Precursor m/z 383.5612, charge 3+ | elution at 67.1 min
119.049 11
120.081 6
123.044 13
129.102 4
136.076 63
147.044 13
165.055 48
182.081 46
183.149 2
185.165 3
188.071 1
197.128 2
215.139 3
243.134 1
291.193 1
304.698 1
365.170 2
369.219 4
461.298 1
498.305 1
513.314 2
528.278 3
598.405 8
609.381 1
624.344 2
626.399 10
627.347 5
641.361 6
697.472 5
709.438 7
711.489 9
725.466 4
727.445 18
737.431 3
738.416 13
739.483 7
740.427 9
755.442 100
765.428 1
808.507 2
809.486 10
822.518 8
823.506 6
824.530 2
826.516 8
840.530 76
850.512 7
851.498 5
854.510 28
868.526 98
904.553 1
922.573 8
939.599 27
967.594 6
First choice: KVRELELVY
Assignment confidence: 0.99
Also possible: none found
Modifications: none; Error: +1.4 ppm; Explained intensity: 68%; Bonds covered: 5 of 8; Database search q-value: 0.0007; Source protein: Major vault protein (MVP, Q14764); Organism: Homo sapiens; Order not shown by the fragments: K1-E4
Matched peaks: 136.076 (immonium Y) | 182.081 (y1) | 215.139 (EL-CO internal) | 243.134 (EL internal) | 304.698 (b5-H2O^2+) | 369.219 (b6-H2O^2+) | 498.305 (VREL internal) | 513.314 (b4) | 528.278 (RELE internal) | 598.405 (a5) | 626.399 (b5) | 727.445 (a6) | 737.431 (b6-H2O) | 738.416 (b6-NH3) | 755.442 (b6) | 840.530 (a7) | 850.512 (b7-H2O) | 851.498 (b7-NH3) | 868.526 (b7) | 939.599 (a8) | 967.594 (b8)

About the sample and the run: Source organism: Homo sapiens. The sample: material: primary tumor tissue (colon); clinical group: colorectal adenocarcinoma; extract: HLA class I peptides (W6/32 immunoprecipitation). No digest: the peptides were measured without adding a protease. The spectra were recorded on Orbitrap Ascend.